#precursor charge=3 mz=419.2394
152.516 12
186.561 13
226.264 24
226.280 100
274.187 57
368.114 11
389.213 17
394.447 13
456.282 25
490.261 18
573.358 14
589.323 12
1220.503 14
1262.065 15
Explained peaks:
ion	m/z
y2	274.187
y3	389.213
y4	490.261
b4	456.282
Match: KLDVPNVTDVR (confidence 0.99)
Mods: none
Theoretical neutral mass: 1254.6932 Da
Protein's organism: Chlamydomonas reinhardtii
Neutral mass: 1254.696 Da

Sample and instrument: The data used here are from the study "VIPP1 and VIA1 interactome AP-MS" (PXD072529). The study covers Synechocystis sp. PCC 6803 and Chlamydomonas reinhardtii. Proteolytic enzyme: trypsin. Method used for fragmentation: HCD.